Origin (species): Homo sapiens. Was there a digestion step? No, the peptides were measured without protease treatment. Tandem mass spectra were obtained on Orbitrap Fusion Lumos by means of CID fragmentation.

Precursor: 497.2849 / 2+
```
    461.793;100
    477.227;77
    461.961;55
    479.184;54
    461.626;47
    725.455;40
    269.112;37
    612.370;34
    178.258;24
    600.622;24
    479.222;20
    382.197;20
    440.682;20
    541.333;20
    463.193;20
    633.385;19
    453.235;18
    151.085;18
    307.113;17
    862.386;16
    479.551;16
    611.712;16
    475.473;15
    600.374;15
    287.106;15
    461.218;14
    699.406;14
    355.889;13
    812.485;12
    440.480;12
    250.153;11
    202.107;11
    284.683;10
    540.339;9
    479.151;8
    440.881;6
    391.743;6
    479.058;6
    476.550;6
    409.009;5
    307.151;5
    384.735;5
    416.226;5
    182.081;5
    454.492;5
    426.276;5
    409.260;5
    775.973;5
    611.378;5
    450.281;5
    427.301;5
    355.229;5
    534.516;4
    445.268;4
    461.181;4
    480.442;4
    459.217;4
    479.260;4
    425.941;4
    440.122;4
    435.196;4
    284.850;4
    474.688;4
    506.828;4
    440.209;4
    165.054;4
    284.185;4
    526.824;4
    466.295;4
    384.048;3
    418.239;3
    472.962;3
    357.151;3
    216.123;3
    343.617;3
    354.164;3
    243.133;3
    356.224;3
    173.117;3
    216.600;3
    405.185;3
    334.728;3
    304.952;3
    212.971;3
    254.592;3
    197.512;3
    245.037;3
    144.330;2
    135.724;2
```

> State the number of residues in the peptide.
It contains 9 residues.

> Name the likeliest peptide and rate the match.
  IVTQVAISY (0.95)

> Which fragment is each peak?
725.455 b7+, 269.112 y2+, 612.370 b6+, 382.197 y3+, 541.333 b5+, 453.235 y4+, 812.485 b8+, 182.081 y1+

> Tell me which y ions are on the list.
y1, y2, y3 and y4.

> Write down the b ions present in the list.
b5, b6, b7 and b8.

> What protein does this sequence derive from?
Membrane-bound glycerophospholipid O-acyltransferase 2 (MBOAT2, Q6ZWT7), residues 420 to 428.

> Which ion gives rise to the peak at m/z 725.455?
The ion at m/z 725.455 is b7+, corresponding to the first 7 residues (IVTQVAI), charge 1+.